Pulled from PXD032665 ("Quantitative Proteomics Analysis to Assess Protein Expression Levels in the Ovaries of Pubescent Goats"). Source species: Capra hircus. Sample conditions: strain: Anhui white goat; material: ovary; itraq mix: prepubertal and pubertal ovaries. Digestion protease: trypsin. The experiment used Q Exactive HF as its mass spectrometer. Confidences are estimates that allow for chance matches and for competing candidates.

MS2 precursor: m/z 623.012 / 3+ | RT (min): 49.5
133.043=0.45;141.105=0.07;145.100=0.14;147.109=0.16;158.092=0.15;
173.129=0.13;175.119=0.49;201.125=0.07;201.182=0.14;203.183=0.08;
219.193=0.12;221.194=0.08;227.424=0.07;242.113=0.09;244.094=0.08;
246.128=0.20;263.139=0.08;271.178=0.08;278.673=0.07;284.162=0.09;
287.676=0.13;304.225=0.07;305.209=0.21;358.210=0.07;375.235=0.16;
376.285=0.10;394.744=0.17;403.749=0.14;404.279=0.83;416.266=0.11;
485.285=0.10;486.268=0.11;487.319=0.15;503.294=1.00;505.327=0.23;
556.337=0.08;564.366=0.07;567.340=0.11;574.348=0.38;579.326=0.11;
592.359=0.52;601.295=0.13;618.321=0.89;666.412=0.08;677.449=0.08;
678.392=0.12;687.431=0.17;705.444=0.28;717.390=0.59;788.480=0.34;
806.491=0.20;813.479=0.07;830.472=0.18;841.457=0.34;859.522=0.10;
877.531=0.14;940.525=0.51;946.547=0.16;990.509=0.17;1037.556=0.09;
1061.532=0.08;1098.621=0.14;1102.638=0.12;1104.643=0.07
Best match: (+304.21)-VTSLTAC(+57.02)LVN(+0.98)QSLR
How sure: high, 99%
Calculated monoisotopic mass: 1866.0188 Da
Backbone bonds with an ion: 12 of 13
Order not shown by the fragments: S12-L13
Fragment matches:
m/z 503.294: y4+
m/z 618.321: y5+
m/z 404.279: b1+
m/z 717.390: y6+
m/z 592.359: b3+
m/z 175.119: y1+
m/z 133.043: C(cam) immonium
m/z 574.348: b3-H2O+
m/z 788.480: b5-H2O+
m/z 705.444: b4+
m/z 505.327: b2+
m/z 806.491: b5+
m/z 830.472: y7+
m/z 687.431: b4-H2O+
m/z 990.509: y8+
m/z 375.235: y3+
m/z 487.319: b2-H2O+
m/z 158.092: y1-NH3+
m/z 877.531: b6+
m/z 173.129: int(SL-CO)
m/z 601.295: y5-NH3+
m/z 486.268: y4-NH3+
m/z 376.285: a1+
m/z 485.285: y4-H2O+
m/z 859.522: b6-H2O+
m/z 1037.556: b7+
m/z 1061.532: y9+
m/z 677.449: a4+
m/z 244.094: int(N(+0.98)Q)
m/z 271.178: y2-NH3+
m/z 358.210: y3-NH3+
m/z 201.125: int(SL)
m/z 564.366: a3+